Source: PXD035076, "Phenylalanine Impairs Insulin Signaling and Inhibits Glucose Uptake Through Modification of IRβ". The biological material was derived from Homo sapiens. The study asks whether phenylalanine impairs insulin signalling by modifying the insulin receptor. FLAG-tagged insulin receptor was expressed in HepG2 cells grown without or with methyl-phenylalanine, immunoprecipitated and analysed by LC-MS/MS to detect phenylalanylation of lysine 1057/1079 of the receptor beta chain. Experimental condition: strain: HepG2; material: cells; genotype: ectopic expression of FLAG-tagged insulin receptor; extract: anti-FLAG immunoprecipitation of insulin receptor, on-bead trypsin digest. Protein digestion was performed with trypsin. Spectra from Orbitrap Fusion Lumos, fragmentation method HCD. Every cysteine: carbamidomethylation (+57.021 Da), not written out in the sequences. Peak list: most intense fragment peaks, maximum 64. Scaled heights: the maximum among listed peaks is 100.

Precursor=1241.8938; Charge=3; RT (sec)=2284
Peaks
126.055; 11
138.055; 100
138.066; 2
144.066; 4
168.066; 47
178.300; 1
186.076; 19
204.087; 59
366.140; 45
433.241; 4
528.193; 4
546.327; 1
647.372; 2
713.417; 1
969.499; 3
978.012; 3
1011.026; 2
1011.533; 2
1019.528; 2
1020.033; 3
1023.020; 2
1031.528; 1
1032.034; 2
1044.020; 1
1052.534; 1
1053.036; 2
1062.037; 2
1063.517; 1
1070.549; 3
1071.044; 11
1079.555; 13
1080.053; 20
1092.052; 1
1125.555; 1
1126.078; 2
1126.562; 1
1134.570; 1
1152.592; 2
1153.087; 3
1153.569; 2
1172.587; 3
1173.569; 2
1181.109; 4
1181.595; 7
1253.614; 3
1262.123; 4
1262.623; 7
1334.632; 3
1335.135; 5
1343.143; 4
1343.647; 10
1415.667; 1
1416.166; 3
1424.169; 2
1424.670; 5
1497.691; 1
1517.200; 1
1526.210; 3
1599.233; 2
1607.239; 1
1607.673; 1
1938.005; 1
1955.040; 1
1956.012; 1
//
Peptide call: QLWDWSKHN(HexNAc4Hex5Fuc1)LTITQGK
Match confidence: 0.90
Formula: C157H247N29O74 | Calculated mass: 3722.6456 Da | Neutral mass: 3722.660 Da | Stretches of unproven order: Q1-L10, T13-K16
Interpreted peaks: 433.241 (y4); 546.327 (y5); 647.372 (y6); 1063.517 (b8-H2O); 138.055 (oxonium HexNAc fragment); 144.066 (oxonium HexNAc fragment); 168.066 (oxonium HexNAc-2H2O); 186.076 (oxonium HexNAc-H2O); 204.087 (oxonium HexNAc); 366.140 (oxonium HexHexNAc); 528.193 (oxonium Hex2HexNAc); 978.012 (Y0 2+); 1079.555 (Y1 2+); 1152.592 (Y1+Fuc 2+); 1181.109 (Y2 2+); 1262.123 (Y3 2+); 1343.143 (Y4 2+); 1424.169 (Y5 2+); 1955.040 (Y0); 1080.053 (Y1 2+ isotope); 1153.087 (Y1+Fuc 2+ isotope); 1262.623 (Y3 2+ isotope); 1343.647 (Y4 2+ isotope); 1424.670 (Y5 2+ isotope)